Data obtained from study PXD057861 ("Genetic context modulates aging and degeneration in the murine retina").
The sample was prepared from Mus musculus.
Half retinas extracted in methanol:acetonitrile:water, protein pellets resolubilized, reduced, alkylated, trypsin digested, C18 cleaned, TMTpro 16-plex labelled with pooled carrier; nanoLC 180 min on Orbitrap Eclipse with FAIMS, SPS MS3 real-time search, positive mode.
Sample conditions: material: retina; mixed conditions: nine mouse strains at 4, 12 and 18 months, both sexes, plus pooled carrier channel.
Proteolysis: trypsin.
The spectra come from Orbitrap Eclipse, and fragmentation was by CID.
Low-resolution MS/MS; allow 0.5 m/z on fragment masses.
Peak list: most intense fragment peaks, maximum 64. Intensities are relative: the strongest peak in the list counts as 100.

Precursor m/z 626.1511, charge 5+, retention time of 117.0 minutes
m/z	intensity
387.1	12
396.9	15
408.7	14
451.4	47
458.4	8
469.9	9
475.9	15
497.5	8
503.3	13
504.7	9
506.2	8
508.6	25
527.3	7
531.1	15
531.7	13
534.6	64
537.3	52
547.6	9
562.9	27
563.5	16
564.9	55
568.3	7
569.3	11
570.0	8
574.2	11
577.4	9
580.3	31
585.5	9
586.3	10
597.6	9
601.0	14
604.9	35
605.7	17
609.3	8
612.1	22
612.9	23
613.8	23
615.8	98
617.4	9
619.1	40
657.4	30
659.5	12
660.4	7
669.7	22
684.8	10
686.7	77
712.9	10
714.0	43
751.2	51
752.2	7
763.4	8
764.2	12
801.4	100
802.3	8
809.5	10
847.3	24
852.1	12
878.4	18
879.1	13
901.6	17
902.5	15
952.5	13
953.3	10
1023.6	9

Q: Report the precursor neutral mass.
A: Using (m/z − 1.00728) × 5, the mass is 3125.719 Da.

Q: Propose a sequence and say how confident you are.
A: (+304.21)-RPLVLQLVNSTTEYAEFLHC(+57.02)K(+304.21)
Chance of being right: 99%

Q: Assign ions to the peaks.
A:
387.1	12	unassigned
396.9	15	unassigned
408.7	14	unassigned
451.4	47	y1
458.4	8	unassigned
469.9	9	unassigned
475.9	15	unassigned
497.5	8	unassigned
503.3	13	unassigned
504.7	9	unassigned
506.2	8	unassigned
508.6	25	unassigned
527.3	7	unassigned
531.1	15	unassigned
531.7	13	unassigned
534.6	64	y10+++
537.3	52	unassigned
547.6	9	unassigned
562.9	27	unassigned
563.5	16	unassigned
564.9	55	unassigned
568.3	7	y11+++
569.3	11	unassigned
570.0	8	unassigned
574.2	11	unassigned
577.4	9	unassigned
580.3	31	unassigned
585.5	9	unassigned
586.3	10	unassigned
597.6	9	unassigned
601.0	14	unassigned
604.9	35	y7++
605.7	17	unassigned
609.3	8	unassigned
612.1	22	unassigned
612.9	23	unassigned
613.8	23	unassigned
615.8	98	unassigned
617.4	9	unassigned
619.1	40	unassigned
657.4	30	unassigned
659.5	12	unassigned
660.4	7	unassigned
669.7	22	b9++
684.8	10	unassigned
686.7	77	unassigned
712.9	10	b10++
714.0	43	unassigned
751.2	51	y9++
752.2	7	unassigned
763.4	8	b11++
764.2	12	unassigned
801.4	100	y10++
802.3	8	unassigned
809.5	10	unassigned
847.3	24	unassigned
852.1	12	y11++
878.4	18	unassigned
879.1	13	unassigned
901.6	17	unassigned
902.5	15	unassigned
952.5	13	y13++
953.3	10	unassigned
1023.6	9	unassigned

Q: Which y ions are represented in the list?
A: y1, y7, y9, y10, y11 and y13.

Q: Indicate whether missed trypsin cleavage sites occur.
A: Zero.